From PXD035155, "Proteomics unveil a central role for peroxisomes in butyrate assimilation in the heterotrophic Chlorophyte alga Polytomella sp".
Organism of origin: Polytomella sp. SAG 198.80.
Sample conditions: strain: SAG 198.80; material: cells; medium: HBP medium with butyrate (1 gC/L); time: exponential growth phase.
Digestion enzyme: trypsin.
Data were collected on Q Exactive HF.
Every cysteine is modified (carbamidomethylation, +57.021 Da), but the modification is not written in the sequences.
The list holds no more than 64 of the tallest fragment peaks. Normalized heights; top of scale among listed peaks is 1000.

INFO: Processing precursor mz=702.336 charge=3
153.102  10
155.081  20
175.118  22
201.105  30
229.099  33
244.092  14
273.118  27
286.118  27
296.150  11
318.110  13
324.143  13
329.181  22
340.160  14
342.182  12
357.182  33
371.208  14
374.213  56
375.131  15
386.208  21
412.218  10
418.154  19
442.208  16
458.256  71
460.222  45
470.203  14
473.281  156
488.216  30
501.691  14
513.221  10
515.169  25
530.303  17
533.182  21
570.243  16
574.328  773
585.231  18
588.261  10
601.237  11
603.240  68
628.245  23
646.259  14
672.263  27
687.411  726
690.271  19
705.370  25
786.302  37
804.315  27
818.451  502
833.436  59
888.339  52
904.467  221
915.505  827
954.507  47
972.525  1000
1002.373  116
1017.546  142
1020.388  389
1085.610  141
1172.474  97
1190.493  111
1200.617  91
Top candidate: MGEGLDSNTDIGPMITVQAR
ID confidence: firm
Next best: -
Modified residues: none
Calculated mass: 2103.9929 Da
Share of listed intensity explained: 87%
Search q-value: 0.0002
Precursor neutral mass: 2103.986 Da
Stretches of unproven order: M1-E3, T9-D10, Q18-A19
Assignments: y9 at 972.53; y8 at 915.51; y5 at 574.33; y6 at 687.41; y7 at 818.45; b10 at 1020.39; y4 at 473.28; y10 at 1085.61; b10-18 at 1002.37; b12 at 1190.49; b12-18 at 1172.47; y8^2 at 458.26; b6 at 603.24; y3 at 374.21; b9-17 at 888.34; y9-18 at 954.51; a5 at 460.22; b8-18 at 786.30; int(PM) at 229.10; int(PM-28) at 201.11; b5 at 488.22; b7-18 at 672.26; b8 at 804.32; int(GPM) at 286.12; y1 at 175.12; int(TVQ) at 329.18; int(GP) at 155.08; b7 at 690.27; int(DSNT) at 418.15; b6-18 at 585.23; b4 at 375.13; b5-18 at 470.20; int(GEG) at 244.09; b3 at 318.11; int(PMI) at 342.18